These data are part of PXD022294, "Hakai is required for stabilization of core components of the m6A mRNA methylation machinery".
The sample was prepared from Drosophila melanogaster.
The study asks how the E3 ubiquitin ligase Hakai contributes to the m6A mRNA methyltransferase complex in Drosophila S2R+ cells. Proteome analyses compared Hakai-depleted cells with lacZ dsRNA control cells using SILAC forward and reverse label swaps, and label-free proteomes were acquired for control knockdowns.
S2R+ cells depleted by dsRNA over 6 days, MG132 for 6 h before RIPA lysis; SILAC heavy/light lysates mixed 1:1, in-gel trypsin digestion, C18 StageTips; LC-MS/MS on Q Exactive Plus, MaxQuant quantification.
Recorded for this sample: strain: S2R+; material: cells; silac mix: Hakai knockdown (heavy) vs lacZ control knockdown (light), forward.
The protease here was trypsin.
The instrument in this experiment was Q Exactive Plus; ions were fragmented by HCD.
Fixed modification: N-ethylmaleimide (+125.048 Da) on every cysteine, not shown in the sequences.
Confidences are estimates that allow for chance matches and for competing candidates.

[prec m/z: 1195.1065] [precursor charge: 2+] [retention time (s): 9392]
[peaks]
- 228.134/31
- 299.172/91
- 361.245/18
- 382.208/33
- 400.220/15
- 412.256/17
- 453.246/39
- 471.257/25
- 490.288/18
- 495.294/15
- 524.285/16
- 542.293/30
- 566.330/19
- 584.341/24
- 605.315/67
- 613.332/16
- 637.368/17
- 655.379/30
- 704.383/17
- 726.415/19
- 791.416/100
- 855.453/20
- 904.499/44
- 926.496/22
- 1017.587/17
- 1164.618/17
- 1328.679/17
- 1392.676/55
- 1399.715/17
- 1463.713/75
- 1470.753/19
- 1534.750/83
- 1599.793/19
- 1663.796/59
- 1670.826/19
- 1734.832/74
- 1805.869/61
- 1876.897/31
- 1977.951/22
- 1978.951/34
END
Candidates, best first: {"INALTAAAEAACM[+15.9949]ILSVDETIK": "secure, 99%"}
Modifications: oxidation on M13; Chemical formula: C102H173N25O36S2; Theoretical neutral mass: 2388.1916 Da; Precursor mass error: +2.8 ppm; Precursor neutral mass: 2388.198 Da; Stretches of unproven order: I1-N2, T20-K22
Marked peaks: 361.25: y3, 490.29: y4, 605.32: y5, 704.38: y6, 791.42: y7, 904.50: y8, 1017.59: y9, 1164.62: y10, 1392.68: y11, 1463.71: y12, 1534.75: y13, 1663.80: y14, 1734.83: y15, 1805.87: y16, 1876.90: y17, 1977.95: y18, 228.13: b2, 299.17: b3, 412.26: b4, 584.34: b6, 655.38: b7, 726.42: b8, 855.45: b9, 926.50: b10, 1328.68: y11-CH4SO, 1399.72: y12-CH4SO, 1470.75: y13-CH4SO, 1599.79: y14-CH4SO, 1670.83: y15-CH4SO, 495.29: b5-H2O, 566.33: b6-H2O, 637.37: b7-H2O, 400.22: internal-NALT, 1978.95: y18+i